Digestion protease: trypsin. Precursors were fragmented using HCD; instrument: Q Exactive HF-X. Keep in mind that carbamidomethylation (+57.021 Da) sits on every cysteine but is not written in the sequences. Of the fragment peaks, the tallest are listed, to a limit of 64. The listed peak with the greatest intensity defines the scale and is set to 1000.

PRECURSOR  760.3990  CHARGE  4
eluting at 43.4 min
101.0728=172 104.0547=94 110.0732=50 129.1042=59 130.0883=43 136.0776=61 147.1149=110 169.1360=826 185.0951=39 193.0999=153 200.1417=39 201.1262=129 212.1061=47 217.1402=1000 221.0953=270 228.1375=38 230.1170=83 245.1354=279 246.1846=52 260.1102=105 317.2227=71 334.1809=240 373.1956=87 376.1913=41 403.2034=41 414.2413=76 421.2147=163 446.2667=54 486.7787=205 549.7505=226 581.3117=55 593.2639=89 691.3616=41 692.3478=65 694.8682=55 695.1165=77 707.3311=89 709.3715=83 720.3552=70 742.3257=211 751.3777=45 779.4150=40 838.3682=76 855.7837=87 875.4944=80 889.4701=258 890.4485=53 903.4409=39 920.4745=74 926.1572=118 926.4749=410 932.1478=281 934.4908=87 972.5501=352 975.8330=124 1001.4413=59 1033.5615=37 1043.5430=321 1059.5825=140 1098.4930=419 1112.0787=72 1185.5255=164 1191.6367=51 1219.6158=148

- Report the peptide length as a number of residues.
  The peptide is 28 residues long.

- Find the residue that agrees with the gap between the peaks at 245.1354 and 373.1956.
  The residue mass of glutamine (Q) is 128.0586, which matches the gap of 128.0602.

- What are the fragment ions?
  y1 +K at 147.1149; y2 +V at 246.1846; y3 +A at 317.2227; y4 +E at 446.2667; y9 at 875.4944; y10 +P at 972.5501; y10^2+ at 486.7787; y11 +S at 1059.5825; y12 +C at 1219.6158; y20^2+ at 1043.5430; y21^2+ +H at 1112.0787; y22^3+ +L at 779.4150; y24^3+ +TQ at 855.7837; y25^3+ +T at 889.4701; y26^3+ +Q at 932.1478; y27^3+ +M at 975.8330; b2 +LM at 245.1354; b3 +Q at 373.1956; y1-H2O at 129.1042; y1-NH3 at 130.0883; a2 at 217.1402; int SP at 185.0951; int QV-CO at 200.1417; int PGG at 212.1061; int QV at 228.1375; int QT at 230.1170; int MQ at 260.1102; Q immonium at 101.0728; M immonium at 104.0547; H immonium at 110.0732

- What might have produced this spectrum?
    LMQTTQLHPGELKDQVCSPGGTTIEAVK (0.99)
Probably mixed in: GYLSPYMSTDQEK, 2+, precursor 759.85. Ions: b2 at 221.0953; b3 at 334.1809; b4 at 421.2147; y6 at 707.3311; y7 at 838.3682; y8 at 1001.4413; y9 at 1098.4930; y10 at 1185.5255